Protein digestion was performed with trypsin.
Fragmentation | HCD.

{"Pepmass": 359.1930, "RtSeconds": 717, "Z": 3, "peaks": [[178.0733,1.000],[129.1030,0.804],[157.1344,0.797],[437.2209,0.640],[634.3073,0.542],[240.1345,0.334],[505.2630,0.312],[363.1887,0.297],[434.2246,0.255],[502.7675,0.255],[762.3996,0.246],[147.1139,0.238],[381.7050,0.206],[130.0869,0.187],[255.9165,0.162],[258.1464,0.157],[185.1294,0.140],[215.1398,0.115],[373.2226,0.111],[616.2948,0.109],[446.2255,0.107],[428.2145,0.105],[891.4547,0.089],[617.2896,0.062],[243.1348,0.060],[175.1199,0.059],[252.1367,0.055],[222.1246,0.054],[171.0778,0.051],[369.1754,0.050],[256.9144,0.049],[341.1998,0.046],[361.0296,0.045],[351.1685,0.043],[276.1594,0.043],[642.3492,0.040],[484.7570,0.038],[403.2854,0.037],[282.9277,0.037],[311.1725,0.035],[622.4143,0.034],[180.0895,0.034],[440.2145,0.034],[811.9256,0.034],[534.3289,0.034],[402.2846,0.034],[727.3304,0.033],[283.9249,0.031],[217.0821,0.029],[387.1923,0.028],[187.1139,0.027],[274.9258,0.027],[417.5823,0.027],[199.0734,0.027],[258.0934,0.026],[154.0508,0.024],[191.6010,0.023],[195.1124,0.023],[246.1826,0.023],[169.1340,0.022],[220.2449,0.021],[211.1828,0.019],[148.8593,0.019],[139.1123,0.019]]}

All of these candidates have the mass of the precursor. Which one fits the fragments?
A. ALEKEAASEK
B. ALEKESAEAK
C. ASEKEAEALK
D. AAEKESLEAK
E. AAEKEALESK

Which one? A, ALEKEAASEK. Looking at matched b and y ions, we get 13 for A, 9 for B, 3 for C, 3 for D and 3 for E.

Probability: 0.99
Fragment matches:
129.10 → y1-H2O
130.09 → y1-NH3
147.11 → y1
157.13 → a2
185.13 → b2
199.07 → internal-SE-H2O
215.14 → internal-LE-CO
217.08 → internal-SE
243.13 → internal-LE
258.15 → y2-H2O
276.16 → y2
363.19 → y3
369.18 → internal-EKE-H2O
381.71 → y7^2+
387.19 → internal-EKE
434.22 → y4
437.22 → y8-H2O^2+
446.23 → y8^2+
502.77 → y9^2+
505.26 → y5
616.29 → y6-H2O
617.29 → y6-NH3
634.31 → y6
642.35 → b6
762.40 → y7
891.45 → y8